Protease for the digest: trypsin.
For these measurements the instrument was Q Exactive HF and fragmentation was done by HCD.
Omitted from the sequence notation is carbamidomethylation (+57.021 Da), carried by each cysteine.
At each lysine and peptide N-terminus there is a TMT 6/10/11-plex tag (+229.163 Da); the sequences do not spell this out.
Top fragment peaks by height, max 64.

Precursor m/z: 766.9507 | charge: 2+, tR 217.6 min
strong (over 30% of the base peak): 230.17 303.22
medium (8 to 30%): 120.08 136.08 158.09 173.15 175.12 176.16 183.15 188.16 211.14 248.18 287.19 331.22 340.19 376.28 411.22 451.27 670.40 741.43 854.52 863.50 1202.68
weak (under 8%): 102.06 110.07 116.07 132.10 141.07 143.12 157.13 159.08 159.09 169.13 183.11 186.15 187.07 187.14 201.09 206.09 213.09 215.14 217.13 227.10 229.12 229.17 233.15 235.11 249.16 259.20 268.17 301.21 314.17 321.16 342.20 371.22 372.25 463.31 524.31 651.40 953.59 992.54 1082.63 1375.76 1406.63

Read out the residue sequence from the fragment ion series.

The precursor appears at m/z 766.9507 with charge 2+; its neutral mass is 1531.887 Da.

Reading from the C-terminal end, the y series starts at water plus a proton (19.018):
y1 175.12: +156.10 = R
y3 451.27: +276.15 = a gap consistent with L/I + Y
y ion 863.50: +412.23 = a stretch of undetermined residues
y ion 992.54: +129.04 = E
y ion 1202.68: +210.14 = a gap consistent with L/I + P
From the last y ion up to MH+: 330.21 = T with the terminal +229.16

b ladder (N-terminus first), start = proton (1.007):
b1 331.22: +330.21 = T with the terminal +229.16
b ion 670.40: +339.18 = a stretch of undetermined residues
b ion 741.43: +71.03 = A
b ion 854.52: +113.09 = L/I
b ion 953.59: +99.07 = V
b ion 1082.63: +129.04 = E
Going from the last b ion to the whole peptide (MH+ minus water): 432.25 = a stretch of undetermined residues

Sequence with mass gaps: T[210.14 Da]EALVE[276.15 Da]R. Read L as L or I.

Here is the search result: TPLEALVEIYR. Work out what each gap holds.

PL weighs 210.137, for the gap of 210.14.
IY weighs 276.147, for the gap of 276.15.
Its calculated mass is 1531.881 Da, and the precursor gives 1531.887.

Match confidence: high, 99%
Fragment annotation:
E immonium	102.06
Y immonium	136.08
y1-NH3	158.09
y1	175.12
tag ion	230.17
a1	303.22
internal-LEA	314.17
y2-NH3	321.16
b1	331.22
internal-PLE	340.19
internal-LVE	342.20
internal-PLEA	411.22
y3	451.27
internal-PLEAL	524.31
b4	670.40
b5	741.43
b6	854.52
y7	863.50
b7	953.59
y8	992.54
b8	1082.63
y10	1202.68